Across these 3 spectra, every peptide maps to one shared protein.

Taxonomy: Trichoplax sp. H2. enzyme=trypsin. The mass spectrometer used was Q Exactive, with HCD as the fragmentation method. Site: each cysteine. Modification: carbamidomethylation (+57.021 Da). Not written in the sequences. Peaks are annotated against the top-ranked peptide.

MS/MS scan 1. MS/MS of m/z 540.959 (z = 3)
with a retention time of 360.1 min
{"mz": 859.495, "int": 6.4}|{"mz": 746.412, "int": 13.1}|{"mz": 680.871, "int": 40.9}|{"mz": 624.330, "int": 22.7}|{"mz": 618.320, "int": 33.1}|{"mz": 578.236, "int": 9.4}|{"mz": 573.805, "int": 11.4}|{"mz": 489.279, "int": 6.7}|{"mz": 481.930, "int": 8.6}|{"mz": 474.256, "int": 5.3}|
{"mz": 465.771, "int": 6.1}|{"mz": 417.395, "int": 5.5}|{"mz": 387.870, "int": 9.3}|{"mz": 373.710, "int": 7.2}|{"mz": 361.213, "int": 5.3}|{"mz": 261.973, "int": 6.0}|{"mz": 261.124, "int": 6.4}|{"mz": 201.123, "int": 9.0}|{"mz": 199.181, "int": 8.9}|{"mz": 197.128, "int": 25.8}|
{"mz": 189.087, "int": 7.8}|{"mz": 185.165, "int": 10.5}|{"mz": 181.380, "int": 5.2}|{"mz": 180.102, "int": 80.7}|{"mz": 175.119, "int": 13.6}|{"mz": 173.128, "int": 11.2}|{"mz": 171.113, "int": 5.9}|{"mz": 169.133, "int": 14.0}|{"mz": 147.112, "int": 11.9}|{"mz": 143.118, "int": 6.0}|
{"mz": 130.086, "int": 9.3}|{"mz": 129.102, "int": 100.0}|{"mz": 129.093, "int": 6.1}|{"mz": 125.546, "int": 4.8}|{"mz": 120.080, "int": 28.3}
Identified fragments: 175.119 -> y1 | 197.128 -> b2-CH4SO | 261.124 -> b2 | 373.710 -> y6++ | 465.771 -> y8++ | 489.279 -> y4 | 573.805 -> y10++ | 618.320 -> y5 | 624.330 -> y11++ | 680.871 -> y12++ | 746.412 -> y6 | 859.495 -> y7
Possible peptides:
1) LM(ox)LTTDALKESNLR (99%)

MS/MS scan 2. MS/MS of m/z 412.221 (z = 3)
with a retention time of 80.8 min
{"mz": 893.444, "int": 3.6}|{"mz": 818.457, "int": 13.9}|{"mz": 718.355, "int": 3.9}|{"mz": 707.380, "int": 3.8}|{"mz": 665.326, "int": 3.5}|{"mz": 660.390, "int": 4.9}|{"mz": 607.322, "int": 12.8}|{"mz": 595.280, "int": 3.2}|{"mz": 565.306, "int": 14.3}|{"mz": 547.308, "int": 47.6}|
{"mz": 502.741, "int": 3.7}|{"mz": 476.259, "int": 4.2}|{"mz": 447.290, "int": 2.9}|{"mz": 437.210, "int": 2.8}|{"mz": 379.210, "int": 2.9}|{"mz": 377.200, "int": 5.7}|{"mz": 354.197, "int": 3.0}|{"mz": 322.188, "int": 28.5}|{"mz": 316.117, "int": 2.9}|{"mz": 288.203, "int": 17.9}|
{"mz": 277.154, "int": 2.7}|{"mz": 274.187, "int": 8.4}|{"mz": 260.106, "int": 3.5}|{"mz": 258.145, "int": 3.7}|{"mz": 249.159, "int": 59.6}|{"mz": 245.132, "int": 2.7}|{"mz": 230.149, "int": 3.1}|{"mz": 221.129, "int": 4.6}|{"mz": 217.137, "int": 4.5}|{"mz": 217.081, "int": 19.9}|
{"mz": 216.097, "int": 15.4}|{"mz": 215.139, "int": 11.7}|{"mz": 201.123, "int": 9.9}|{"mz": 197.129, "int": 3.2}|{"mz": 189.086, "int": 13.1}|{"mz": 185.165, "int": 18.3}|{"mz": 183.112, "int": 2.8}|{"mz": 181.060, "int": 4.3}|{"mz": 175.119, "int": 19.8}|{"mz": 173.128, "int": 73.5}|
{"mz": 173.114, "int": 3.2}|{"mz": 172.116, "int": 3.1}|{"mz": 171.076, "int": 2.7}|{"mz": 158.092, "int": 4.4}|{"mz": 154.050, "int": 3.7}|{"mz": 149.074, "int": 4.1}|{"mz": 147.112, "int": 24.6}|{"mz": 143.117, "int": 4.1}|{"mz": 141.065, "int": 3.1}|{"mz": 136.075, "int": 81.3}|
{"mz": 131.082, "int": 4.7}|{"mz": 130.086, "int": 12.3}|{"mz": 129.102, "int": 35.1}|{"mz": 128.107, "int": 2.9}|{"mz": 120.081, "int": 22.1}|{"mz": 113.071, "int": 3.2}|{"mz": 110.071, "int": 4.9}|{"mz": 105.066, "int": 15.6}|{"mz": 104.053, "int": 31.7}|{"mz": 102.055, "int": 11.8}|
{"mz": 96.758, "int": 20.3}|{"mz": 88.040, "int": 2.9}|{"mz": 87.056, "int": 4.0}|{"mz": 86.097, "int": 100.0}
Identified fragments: 86.097 -> imm L/I | 88.040 -> imm D | 102.055 -> imm E | 120.081 -> imm F | 158.092 -> y1-NH3 | 175.119 -> y1 | 185.165 -> a2 | 322.188 -> y2 | 354.197 -> y6++ | 437.210 -> y3 | 502.741 -> y9-H2O++ | 547.308 -> y4-H2O | 565.306 -> y4 | 707.380 -> y6 | 893.444 -> y8
Possible peptides:
1) VLEGEAAKDFR (95%)

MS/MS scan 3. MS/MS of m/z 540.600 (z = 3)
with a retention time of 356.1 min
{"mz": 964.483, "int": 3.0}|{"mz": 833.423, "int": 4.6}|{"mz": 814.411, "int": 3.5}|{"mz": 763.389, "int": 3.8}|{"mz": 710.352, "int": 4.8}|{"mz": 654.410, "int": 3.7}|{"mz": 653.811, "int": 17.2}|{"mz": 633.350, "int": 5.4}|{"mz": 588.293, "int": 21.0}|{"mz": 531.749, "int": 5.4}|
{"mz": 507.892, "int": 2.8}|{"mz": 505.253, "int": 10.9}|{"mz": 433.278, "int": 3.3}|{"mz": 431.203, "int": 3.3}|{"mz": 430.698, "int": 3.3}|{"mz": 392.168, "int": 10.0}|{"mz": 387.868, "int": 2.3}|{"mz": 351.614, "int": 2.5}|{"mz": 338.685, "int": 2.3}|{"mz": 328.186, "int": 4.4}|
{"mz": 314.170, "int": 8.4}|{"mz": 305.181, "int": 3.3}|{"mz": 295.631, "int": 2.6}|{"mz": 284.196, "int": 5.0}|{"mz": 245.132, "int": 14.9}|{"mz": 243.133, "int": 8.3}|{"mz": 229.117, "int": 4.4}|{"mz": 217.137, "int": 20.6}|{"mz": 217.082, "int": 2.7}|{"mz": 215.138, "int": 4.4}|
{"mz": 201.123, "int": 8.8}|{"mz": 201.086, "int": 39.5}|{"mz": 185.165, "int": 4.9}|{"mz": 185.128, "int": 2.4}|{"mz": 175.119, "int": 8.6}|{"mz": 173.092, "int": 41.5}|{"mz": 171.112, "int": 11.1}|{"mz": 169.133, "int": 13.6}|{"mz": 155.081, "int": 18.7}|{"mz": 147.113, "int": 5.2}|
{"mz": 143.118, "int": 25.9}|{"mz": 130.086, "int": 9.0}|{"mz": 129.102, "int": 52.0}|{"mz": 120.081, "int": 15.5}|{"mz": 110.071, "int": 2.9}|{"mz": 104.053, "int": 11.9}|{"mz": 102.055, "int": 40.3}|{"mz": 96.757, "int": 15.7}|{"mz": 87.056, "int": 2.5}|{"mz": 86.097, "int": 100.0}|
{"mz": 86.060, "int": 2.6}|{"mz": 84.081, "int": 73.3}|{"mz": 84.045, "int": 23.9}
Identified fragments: 84.045 -> imm E-H2O | 84.081 -> imm K-NH3 | 86.097 -> imm L/I | 87.056 -> imm N | 102.055 -> imm E | 104.053 -> imm M | 143.118 -> IG-CO internal | 171.112 -> IG internal | 173.092 -> a2 | 175.119 -> y1 | 201.086 -> b2 | 215.138 -> EL-CO internal | 217.137 -> LM-CO internal | 243.133 -> EL internal | 245.132 -> LM internal | 314.170 -> b3 | 392.168 -> y3 | 505.253 -> y4 | 531.749 -> y9++ | 588.293 -> y10++ | 633.350 -> y5 | 653.811 -> y11++ | 710.352 -> y12++ | 833.423 -> y7
Possible peptides:
1) AELMLNDAEKIGCR (99%)

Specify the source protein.
Fimbrin (TRIADDRAFT_59479, B3S5U5, Trichoplax adhaerens).

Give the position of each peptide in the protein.
VLEGEAAKDFR (78-88), LMLTTDALKESNLR (313-326), AELMLNDAEKIGCR (329-342).

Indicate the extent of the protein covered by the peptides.
They cover 6% of the protein, 39 of its 645 residues.